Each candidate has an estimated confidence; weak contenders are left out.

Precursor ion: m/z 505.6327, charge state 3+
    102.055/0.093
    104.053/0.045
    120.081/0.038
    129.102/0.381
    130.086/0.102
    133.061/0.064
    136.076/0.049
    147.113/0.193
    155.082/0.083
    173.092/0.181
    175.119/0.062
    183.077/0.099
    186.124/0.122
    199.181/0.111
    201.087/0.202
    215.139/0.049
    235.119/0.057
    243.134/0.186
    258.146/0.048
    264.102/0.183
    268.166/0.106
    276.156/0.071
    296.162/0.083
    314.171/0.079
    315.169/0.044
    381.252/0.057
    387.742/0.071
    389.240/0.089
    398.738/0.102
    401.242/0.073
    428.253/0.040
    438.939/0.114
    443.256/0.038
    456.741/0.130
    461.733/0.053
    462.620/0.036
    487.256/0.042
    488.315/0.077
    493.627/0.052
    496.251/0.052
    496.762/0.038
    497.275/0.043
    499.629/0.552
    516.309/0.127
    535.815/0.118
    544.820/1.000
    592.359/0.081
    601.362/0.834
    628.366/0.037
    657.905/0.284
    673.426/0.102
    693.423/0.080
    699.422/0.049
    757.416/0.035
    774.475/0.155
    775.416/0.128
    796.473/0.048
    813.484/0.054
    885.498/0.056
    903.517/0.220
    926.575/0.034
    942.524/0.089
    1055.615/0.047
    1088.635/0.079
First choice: EAIIGKETGKVLEK
How sure: near certain
Runners-up: none found
Calculated mass: 1513.8716 Da
Precursor mass error: +3.1 ppm
Explained intensity: 76%
Bonds covered: 11 of 13
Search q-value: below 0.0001
Source protein: DNA-directed RNA polymerase subunit Rpo7 (rpo7, Q6M032)
Species: Methanococcus maripaludis
Observed mass: 1513.876 Da
Matched peaks:
147.113 → y1
276.156 → y2
389.240 → y3
673.426 → y6
774.475 → y7
387.742 → y7++
903.517 → y8
516.309 → y9++
1088.635 → y10
544.820 → y10++
601.362 → y11++
401.242 → y11+++
657.905 → y12++
438.939 → y12+++
693.423 → y13++
462.620 → y13+++
201.087 → b2
314.171 → b3
129.102 → y1-H2O
130.086 → y1-NH3
258.146 → y2-H2O
885.498 → y8-H2O
443.256 → y8-H2O++
535.815 → y10-H2O++
592.359 → y11-H2O++
183.077 → b2-H2O
296.162 → b3-H2O
102.055 → a1
173.092 → a2
499.629 → parent-H2O+++
186.124 → internal GK
215.139 → internal LE-CO
243.134 → internal LE
315.169 → internal GKE
428.253 → internal IGKE

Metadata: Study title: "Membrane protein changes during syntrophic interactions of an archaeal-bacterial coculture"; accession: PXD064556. The study's record names Nitratidesulfovibrio vulgaris str. Hildenborough and Methanococcus maripaludis S2. Sample conditions: treatment: monoculture; material: whole cells; medium: CCMA medium, anaerobic, 37 °C; time: stationary phase. Proteolysis was carried out with trypsin. The instrument was Orbitrap Exploris 480, and the fragmentation method was HCD.